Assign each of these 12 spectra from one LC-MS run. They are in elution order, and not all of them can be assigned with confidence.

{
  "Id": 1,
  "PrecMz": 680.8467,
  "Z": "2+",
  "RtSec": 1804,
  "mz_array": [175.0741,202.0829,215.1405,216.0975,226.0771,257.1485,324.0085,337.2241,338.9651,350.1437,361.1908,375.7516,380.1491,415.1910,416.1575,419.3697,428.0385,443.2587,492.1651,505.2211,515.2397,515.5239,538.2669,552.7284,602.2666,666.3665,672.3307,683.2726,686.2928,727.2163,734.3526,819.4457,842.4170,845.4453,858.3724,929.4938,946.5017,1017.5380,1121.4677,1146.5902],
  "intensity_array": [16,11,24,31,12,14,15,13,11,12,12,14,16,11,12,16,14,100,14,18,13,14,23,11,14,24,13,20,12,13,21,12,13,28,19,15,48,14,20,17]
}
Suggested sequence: TNQATGMTLPAQK
How sure: strong, 90%
Not ruled out: n/a
PTMs: none | Backbone bonds with an ion: 5 of 12 | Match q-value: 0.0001
Matched peaks: 216.0975 -> b2, 415.1910 -> b4, 443.2587 -> y4, 672.3307 -> parent-NH3++, 686.2928 -> b7-H2O, 845.4453 -> y8, 946.5017 -> y9, 1017.5380 -> y10

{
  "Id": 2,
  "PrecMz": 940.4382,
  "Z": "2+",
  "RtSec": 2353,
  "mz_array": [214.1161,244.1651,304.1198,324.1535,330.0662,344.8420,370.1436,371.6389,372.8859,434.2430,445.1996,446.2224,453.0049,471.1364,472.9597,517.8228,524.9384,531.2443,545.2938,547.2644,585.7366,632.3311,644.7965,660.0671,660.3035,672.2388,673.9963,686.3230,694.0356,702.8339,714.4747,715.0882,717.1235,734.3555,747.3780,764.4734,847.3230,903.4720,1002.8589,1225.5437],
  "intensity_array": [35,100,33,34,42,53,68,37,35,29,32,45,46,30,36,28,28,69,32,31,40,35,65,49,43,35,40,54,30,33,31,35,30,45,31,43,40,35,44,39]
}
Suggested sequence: VTDSQETESASSLVSDPK
How sure: strong, 90%
Not ruled out: n/a
PTMs: none | Backbone bonds with an ion: 5 of 17 | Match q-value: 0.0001
Matched peaks: 244.1651 -> y2, 446.2224 -> y4, 531.2443 -> b5, 545.2938 -> y5, 903.4720 -> y9

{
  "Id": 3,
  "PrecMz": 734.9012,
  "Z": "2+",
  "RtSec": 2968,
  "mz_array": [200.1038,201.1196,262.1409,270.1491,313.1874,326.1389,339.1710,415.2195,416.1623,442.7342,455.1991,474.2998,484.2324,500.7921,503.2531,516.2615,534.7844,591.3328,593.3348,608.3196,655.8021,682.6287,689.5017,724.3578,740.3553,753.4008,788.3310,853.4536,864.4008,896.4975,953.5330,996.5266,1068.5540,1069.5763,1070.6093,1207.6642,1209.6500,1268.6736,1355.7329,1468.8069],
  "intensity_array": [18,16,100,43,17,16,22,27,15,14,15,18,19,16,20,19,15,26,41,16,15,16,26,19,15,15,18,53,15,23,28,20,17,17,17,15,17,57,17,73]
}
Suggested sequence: LSSLDVTHAALVDK
How sure: very strong, 99%
Not ruled out: n/a
PTMs: none | Backbone bonds with an ion: 8 of 13 | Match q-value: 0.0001
Matched peaks: 201.1196 -> b2, 262.1409 -> y2, 270.1491 -> b3-H2O, 415.2195 -> int(SLDV), 474.2998 -> y4, 516.2615 -> b5, 534.7844 -> y10++, 591.3328 -> y11++, 853.4536 -> b8, 953.5330 -> y9, 1068.5540 -> y10, 1207.6642 -> b12, 1268.6736 -> y12, 1355.7329 -> y13

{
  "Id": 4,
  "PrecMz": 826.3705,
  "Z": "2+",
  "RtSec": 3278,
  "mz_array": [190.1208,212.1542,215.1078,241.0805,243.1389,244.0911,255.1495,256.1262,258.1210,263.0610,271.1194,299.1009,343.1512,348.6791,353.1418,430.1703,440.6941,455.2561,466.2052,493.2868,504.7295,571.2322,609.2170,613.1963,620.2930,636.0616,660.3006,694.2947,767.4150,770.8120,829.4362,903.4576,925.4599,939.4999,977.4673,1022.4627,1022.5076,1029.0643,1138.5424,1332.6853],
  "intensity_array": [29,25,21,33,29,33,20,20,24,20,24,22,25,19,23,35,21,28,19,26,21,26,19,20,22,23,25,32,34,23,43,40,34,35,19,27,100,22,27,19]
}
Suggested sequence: QEEQDPSNMTGFLR
How sure: weak, 60%
Not ruled out: n/a
Matched peaks: 241.0805 -> b2-NH3, 925.4599 -> y8, 1022.5076 -> y9

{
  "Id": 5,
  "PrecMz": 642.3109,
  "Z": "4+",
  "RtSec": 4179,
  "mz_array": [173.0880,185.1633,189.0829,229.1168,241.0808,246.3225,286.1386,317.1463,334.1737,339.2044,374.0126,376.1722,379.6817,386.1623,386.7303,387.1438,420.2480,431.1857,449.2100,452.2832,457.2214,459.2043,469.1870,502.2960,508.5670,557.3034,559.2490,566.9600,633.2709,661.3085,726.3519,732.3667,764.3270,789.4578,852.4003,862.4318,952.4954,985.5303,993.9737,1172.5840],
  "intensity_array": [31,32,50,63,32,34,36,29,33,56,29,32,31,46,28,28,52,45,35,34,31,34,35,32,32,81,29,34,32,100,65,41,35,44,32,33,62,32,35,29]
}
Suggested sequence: VLMEMGPPYSTQQELASFHSVSK
How sure: weak, 60%
Not ruled out: n/a
Matched peaks: 185.1633 -> a2, 420.2480 -> y4, 557.3034 -> y5, 661.3085 -> b6, 862.4318 -> y8

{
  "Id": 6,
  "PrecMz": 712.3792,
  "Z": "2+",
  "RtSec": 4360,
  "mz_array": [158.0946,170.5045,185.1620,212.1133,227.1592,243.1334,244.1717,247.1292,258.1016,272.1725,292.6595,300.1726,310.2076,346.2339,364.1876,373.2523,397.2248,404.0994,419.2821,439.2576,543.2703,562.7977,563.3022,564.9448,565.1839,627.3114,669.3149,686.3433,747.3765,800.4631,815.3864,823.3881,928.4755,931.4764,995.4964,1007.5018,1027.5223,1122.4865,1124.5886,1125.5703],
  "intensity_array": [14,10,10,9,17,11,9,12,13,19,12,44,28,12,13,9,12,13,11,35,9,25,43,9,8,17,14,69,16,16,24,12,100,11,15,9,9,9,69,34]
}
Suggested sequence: LWPVLEPDEVAR
How sure: strong, 90%
Not ruled out: n/a
PTMs: none | Backbone bonds with an ion: 5 of 11 | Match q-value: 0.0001
Matched peaks: 158.0946 -> y1-NH3, 243.1334 -> int(LE), 272.1725 -> a2, 300.1726 -> b2, 397.2248 -> b3, 562.7977 -> y10++, 669.3149 -> y6-NH3, 686.3433 -> y6, 815.3864 -> y7, 928.4755 -> y8, 1027.5223 -> y9, 1124.5886 -> y10

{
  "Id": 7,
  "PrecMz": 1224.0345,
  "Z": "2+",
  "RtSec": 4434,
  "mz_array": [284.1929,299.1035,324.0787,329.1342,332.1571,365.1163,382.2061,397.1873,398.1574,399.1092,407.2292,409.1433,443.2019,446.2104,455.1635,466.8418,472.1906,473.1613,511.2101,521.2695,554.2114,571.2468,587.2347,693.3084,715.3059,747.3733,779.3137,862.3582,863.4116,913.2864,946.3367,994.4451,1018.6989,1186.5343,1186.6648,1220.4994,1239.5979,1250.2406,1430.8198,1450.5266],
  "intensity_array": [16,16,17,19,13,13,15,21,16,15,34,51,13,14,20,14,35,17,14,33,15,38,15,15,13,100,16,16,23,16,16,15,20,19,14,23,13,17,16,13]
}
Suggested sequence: ENNNVNYDWIHWDPENPYK
How sure: weak, 60%
Not ruled out: n/a
Matched peaks: 407.2292 -> y3, 521.2695 -> y4, 554.2114 -> b5-NH3, 571.2468 -> b5, 747.3733 -> y6, 946.3367 -> b8-NH3

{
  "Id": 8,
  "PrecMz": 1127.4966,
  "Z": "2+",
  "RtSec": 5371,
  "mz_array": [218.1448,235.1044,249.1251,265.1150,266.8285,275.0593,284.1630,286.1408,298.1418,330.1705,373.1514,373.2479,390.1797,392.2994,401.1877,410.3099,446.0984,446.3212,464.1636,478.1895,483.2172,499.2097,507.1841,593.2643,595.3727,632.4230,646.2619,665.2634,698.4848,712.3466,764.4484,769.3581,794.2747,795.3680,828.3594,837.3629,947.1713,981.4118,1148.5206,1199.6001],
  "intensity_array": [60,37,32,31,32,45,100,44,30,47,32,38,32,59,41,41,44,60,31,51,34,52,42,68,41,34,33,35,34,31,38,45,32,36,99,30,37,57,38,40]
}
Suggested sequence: TLSVSQDEYWAFSFDEMAK
How sure: weak, 60%
Not ruled out: n/a
Matched peaks: 284.1630 -> b3-H2O, 593.2643 -> y5

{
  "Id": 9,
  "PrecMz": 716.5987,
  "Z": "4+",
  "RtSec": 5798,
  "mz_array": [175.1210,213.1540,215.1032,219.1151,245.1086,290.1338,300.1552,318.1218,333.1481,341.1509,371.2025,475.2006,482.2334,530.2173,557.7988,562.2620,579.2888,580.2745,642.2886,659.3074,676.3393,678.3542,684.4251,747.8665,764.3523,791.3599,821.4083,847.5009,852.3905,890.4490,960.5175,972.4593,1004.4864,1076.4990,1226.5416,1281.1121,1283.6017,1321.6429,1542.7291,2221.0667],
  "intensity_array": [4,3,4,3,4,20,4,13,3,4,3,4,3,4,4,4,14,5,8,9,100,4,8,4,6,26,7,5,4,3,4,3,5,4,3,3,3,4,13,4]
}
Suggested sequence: MWISNAEHAELFLVFANVDPPSGYR
How sure: strong, 90%
Not ruled out: n/a
PTMs: none | Backbone bonds with an ion: 10 of 24 | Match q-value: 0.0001
Matched peaks: 175.1210 -> y1, 215.1032 -> int(VD), 290.1338 -> a2, 318.1218 -> b2, 482.2334 -> y4, 562.2620 -> y5-NH3, 579.2888 -> y5, 659.3074 -> y6-NH3, 676.3393 -> y6, 791.3599 -> y7, 821.4083 -> b14++, 890.4490 -> y8, 1004.4864 -> y9, 1321.6429 -> y12, 1542.7291 -> b13

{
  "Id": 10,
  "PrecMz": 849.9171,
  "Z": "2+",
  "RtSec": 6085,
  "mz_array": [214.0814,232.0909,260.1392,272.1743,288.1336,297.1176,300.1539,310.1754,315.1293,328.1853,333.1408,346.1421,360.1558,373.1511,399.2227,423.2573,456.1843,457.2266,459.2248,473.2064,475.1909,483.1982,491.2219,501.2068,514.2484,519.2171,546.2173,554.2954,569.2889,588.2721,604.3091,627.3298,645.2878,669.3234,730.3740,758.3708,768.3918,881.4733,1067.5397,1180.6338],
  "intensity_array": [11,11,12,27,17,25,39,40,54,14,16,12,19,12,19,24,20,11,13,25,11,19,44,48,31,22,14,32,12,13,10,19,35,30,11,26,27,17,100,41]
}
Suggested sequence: SGSTWIGEIVDMIYK
How sure: very strong, 99%
Not ruled out: n/a
PTMs: none | Backbone bonds with an ion: 10 of 14 | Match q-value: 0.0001
Matched peaks: 214.0814 -> b3-H2O, 232.0909 -> b3, 260.1392 -> int(TW-CO), 288.1336 -> int(TW), 300.1539 -> int(IGE), 310.1754 -> y2, 315.1293 -> b4-H2O, 328.1853 -> int(IVD), 333.1408 -> b4, 346.1421 -> int(VDM), 360.1558 -> int(DMI), 399.2227 -> int(GEIV), 423.2573 -> y3, 457.2266 -> int(EIVD), 459.2248 -> int(IVDM), 491.2219 -> a5, 501.2068 -> b5-H2O, 519.2171 -> b5, 554.2954 -> y4, 669.3234 -> y5, 768.3918 -> y6, 881.4733 -> y7, 1067.5397 -> y9, 1180.6338 -> y10

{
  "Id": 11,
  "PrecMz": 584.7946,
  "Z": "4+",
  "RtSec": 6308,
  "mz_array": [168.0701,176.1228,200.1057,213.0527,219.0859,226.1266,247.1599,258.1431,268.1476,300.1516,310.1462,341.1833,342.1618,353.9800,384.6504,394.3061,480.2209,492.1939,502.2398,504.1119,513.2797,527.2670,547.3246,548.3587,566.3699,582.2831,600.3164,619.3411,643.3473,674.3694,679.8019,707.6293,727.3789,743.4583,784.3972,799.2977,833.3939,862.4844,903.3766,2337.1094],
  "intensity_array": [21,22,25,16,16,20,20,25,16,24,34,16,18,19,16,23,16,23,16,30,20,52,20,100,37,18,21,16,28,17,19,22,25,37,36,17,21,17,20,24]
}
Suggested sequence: NGTISVVLGGDHSMAIGSISGHAR
How sure: weak, 60%
Not ruled out: n/a
Matched peaks: 527.2670 -> y5, 727.3789 -> y7, 784.3972 -> y8, 833.3939 -> y17++

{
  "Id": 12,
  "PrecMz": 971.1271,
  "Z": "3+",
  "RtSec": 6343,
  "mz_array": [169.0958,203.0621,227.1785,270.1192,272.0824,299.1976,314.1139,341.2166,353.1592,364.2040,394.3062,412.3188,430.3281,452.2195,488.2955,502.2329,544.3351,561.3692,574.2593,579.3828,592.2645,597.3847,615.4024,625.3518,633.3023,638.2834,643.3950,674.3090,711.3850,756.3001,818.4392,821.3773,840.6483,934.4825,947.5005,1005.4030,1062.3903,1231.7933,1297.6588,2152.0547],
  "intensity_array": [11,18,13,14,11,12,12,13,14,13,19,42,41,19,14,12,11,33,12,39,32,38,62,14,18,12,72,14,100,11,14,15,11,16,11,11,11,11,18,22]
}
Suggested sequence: ADMPFFGQEASDSVQLIQELLGDSWK
How sure: weak, 60%
Not ruled out: n/a
Matched peaks: 574.2593 -> y5-H2O, 592.2645 -> y5, 818.4392 -> y7, 947.5005 -> y8, 1005.4030 -> b9-H2O, 1297.6588 -> y23++

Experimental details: The sample under study is from Rattus norvegicus. Digestion was done with trypsin. Instrument | impact II.